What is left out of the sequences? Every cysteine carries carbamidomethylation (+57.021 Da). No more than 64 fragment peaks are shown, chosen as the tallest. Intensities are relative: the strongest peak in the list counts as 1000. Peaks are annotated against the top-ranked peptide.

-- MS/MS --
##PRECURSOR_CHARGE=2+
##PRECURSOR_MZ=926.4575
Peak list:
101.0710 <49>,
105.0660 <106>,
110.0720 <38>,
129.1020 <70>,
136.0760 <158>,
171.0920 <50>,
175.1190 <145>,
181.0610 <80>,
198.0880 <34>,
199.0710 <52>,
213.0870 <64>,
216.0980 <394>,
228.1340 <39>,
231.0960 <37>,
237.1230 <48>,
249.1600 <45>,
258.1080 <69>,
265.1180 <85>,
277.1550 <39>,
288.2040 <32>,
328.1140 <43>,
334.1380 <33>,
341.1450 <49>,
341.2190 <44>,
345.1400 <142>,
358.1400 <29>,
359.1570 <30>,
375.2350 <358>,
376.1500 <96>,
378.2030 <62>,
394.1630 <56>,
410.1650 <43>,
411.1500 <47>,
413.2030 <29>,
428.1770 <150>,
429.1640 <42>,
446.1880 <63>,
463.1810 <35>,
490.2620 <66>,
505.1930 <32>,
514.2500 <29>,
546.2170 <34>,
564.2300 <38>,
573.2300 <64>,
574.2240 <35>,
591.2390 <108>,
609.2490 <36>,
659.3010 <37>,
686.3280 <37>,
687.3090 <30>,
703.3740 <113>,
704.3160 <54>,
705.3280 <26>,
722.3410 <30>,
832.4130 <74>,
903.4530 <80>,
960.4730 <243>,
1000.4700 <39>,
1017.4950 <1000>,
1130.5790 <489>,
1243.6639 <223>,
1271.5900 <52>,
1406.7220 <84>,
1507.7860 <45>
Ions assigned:
- 1017.4950: y10
- 1130.5790: y11
- 216.0980: b2
- 375.2350: y3
- 960.4730: y9
- 1243.6639: y12
- 136.0760: immonium Y
- 428.1770: b4-H2O
- 175.1190: y1
- 345.1400: b3
- 703.3740: y6
- 591.2390: b5-H2O
- 376.1500: internal ETY-H2O
- 265.1180: internal TY
- 1406.7220: y13
- 903.4530: y8
- 832.4130: y7
- 258.1080: internal QE
- 490.2620: y4
- 213.0870: internal ET-H2O
- 446.1880: b4
- 378.2030: internal TYL
- 394.1630: internal ETY
- 199.0710: b2-NH3
- 101.0710: immonium Q
- 341.1450: internal QET-H2O
- 237.1230: internal TY-CO
- 1507.7860: y14
- 249.1600: internal YL-CO
- 341.2190: internal LLGG
- 328.1140: b3-NH3
- 429.1640: b4-NH3
- 228.1340: internal LGG
- 1000.4700: y10-NH3
- 277.1550: internal YL
- 231.0960: internal ET
- 609.2490: b5
- 198.0880: b2-H2O
- 288.2040: y2
- 359.1570: internal QET
- 722.3410: b6
Best match: SQETYLLGGAENVDSLR
Estimated confidence: near certain
PTMs: none
Theoretical neutral mass: 1850.9010 Da
Error: -0.3 ppm
Intensity explained: 83%
Protein's organism: Neurospora crassa
Observed mass: 1850.900 Da
Residues whose order the peaks leave open: S1-Q2, N12-V13

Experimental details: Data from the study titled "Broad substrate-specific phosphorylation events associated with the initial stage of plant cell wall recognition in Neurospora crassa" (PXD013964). The biological source of the sample is Neurospora crassa. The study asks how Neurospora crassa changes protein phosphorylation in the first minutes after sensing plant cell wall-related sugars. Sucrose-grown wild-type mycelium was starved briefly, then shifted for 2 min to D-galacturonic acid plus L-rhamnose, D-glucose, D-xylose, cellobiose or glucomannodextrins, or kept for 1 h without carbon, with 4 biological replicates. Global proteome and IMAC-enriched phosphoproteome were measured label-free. Protease used: trypsin. Note that the instrument was Q Exactive.